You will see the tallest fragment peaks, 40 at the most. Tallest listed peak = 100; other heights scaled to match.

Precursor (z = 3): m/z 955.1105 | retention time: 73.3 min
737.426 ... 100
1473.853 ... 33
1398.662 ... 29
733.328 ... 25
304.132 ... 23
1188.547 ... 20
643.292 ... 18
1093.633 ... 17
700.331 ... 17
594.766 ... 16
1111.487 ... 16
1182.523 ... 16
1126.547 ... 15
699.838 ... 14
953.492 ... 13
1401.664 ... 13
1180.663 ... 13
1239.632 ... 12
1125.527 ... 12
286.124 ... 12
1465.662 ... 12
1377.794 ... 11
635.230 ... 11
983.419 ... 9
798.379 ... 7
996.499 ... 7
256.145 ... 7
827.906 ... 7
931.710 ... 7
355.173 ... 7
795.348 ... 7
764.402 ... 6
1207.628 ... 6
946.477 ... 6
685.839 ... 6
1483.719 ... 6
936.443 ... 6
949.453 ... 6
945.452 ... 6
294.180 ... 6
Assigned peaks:
| m/z | ion |
|---|---|
| 795.348 | y7+ |
| 983.419 | y9+ |
| 1111.487 | y10+ |
| 1182.523 | y11+ |
| 1465.662 | y13+ |
| 733.328 | y13++ |
| 1188.547 | b9+ |
| 594.766 | b9++ |
| 643.292 | b10++ |
| 1398.662 | b11+ |
| 699.838 | b11++ |
| 304.132 | y5-NH3++ |
| 1401.664 | y13-CH4SO+ |
Top candidate: C[Carbamidomethyl]ILTWHHQ[Ammonia-loss]EPLPWAQSTGNQM[Oxidation]SSR, probability 35% / anything else, probability 65%
Neutral mass: 2862.310 Da

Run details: Species listed for the study: Homo sapiens and Mus musculus. Protein digestion was performed with trypsin. For these measurements the instrument was Q Exactive and fragmentation was done by HCD.